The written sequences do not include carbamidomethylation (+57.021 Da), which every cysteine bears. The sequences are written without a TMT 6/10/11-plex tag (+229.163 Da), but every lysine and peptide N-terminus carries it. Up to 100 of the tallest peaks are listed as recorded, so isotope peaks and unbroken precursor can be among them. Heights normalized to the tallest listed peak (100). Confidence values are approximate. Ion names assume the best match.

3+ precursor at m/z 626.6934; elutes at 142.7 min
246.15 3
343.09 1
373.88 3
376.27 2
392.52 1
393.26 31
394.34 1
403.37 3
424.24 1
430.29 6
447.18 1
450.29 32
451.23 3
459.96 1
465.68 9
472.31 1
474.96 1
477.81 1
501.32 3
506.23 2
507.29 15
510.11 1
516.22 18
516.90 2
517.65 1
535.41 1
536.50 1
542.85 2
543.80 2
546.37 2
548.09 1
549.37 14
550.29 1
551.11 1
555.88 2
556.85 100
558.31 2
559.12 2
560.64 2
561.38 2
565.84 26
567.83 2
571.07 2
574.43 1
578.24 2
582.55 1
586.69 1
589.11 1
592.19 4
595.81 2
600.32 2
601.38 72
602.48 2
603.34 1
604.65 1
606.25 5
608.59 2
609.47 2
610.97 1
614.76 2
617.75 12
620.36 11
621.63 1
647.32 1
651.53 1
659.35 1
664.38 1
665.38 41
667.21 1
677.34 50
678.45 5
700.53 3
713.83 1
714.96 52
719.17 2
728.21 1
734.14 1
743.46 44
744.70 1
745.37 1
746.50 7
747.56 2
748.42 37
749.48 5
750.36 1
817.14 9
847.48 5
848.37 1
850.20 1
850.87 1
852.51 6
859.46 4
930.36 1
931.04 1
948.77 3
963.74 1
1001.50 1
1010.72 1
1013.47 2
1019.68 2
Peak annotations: 246.15 (y2), 393.26 (y3), 394.34 (y3 isotope), 450.29 (y4), 451.23 (y4 isotope), 465.68 (y10-H2O 2+ or b8 2+), 501.32 (y11-H2O 2+), 507.29 (b9-H2O 2+), 516.22 (b9 2+), 549.37 (y5), 550.29 (y5 isotope), 556.85 (b10-H2O 2+), 565.84 (b10 2+), 601.38 (b11 2+), 620.36 (y6), 665.38 (b13 2+), 677.34 (y7), 678.45 (y7 isotope), 714.96 (b14 2+), 743.46 (b15 2+), 746.50 (b6), 747.56 (b6 isotope), 748.42 (y8), 749.48 (y8 isotope), 817.14 (b16 2+), 847.48 (y9), 848.37 (y9 isotope), 852.51 (b17 2+), 859.46 (b7), 1019.68 (y11)
Proposed peptides:
* STAGTVIATVAGAVGFAR [99%]
Modified residues: only the fixed ones
Chemical formula: C80[13C]4H141N22[15N]O25
Monoisotopic mass: 1877.0574 Da
Intensity explained: 83%
Bonds covered: 11 of 17
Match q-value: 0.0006
Source protein: Importin subunit beta-2 (PAPYR_4614, A0ABQ8UJC2)
Species: Paratrimastix pyriformis
Measured neutral mass: 1877.058 Da

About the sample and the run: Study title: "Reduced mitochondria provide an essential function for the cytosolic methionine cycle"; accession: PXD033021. The sample comes from Paratrimastix pyriformis. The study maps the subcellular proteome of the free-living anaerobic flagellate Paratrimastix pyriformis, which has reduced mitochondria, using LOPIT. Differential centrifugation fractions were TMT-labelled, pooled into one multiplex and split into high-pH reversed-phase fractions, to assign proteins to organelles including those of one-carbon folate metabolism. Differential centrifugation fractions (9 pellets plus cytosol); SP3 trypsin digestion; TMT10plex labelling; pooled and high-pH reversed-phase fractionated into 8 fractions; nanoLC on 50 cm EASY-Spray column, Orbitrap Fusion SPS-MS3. Digestion was done with trypsin. Spectra were recorded on Orbitrap Fusion using CID fragmentation. Fragment m/z values are accurate only to about 0.5.